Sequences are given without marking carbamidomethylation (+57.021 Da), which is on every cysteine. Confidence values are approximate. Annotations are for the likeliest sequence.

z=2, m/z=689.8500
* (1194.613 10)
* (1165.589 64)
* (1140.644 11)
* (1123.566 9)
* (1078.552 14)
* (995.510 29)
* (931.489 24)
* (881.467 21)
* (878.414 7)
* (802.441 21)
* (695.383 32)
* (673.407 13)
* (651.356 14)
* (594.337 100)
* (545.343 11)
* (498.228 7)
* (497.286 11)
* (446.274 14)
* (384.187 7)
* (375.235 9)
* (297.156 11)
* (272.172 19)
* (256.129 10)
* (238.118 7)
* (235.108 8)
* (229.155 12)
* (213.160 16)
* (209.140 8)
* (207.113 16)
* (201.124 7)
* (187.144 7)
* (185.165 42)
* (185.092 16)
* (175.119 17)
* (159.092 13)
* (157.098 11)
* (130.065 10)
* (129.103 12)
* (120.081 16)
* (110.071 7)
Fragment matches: y5 (594.34); y6 (695.38); y8 (995.51); y7 (881.47); y2 (272.17); y1 (175.12); b2 (185.09); Imm-W (159.09); y4 (497.29); a2 (157.10); int. PAQ (297.16); y10 (1194.61); b3 (256.13); y9 (1123.57); b5 (498.23); b4 (384.19); b3-H2O (238.12)
Suggested sequence: SPAQNWTPPQPR
Assignment confidence: near certain, 99%
PTMs: none
Chemical formula: C61H91N19O18
Explained intensity: 48%
Bond coverage: 9 of 11
From protein: ADP-ribosylation factor GTPase-activating protein 1 (ARFGAP1, Q8N6T3)
Location: 129-140

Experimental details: Taxonomy: Homo sapiens. Fragmented by HCD.